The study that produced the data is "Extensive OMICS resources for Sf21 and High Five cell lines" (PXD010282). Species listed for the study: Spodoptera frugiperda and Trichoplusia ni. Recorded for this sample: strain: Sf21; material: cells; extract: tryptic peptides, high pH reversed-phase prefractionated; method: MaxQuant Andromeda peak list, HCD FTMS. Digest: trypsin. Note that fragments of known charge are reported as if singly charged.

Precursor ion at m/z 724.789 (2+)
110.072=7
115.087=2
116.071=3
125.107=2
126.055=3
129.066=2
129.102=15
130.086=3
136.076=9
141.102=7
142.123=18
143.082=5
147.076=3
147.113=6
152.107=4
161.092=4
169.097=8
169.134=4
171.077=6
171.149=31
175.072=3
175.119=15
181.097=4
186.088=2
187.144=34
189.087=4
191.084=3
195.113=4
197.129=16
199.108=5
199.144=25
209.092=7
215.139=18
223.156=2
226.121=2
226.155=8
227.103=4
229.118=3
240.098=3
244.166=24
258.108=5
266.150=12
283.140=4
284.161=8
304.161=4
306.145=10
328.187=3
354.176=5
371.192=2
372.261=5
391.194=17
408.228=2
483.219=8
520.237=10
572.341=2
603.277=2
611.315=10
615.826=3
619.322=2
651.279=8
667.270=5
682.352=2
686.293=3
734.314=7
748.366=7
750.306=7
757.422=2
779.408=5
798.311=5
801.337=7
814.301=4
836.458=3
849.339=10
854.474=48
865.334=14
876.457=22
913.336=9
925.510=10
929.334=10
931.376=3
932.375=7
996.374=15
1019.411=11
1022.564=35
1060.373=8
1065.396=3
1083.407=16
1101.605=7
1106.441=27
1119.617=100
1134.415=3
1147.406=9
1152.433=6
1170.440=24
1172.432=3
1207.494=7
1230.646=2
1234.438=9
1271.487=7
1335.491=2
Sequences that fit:
* ITSSM[Oxidation]DMM[Oxidation]ESER, probability 0.40
* ITSSM[Oxidation]DM[Oxidation]MESER, probability 0.35
* ITSSMDM[Oxidation]M[Oxidation]ESER, probability 0.20
Precursor neutral mass: 1447.563 Da
Marked peaks (first sequence):
ion	m/z
y(1)	175.119
a(2)	187.144
b(2)-H2O	197.129
b(2)	215.139
b(3)-H2O	284.161
y(2)	304.161
b(4)-H2O	371.192
y(3)	391.194
y(4)	520.237
y(5)-CH4SO	603.277
y(5)	667.270
y(6)-CH4SO	734.314
y(6)	798.311
y(7)-CH4SO	849.339
y(7)	913.336
b(8)	929.334
y(8)-CH4SO	996.374
y(8)	1060.373
y(9)-CH4SO	1083.407
y(9)	1147.406
y(10)-CH4SO	1170.440
y(10)	1234.438
y(11)-CH4SO	1271.487
y(11)	1335.491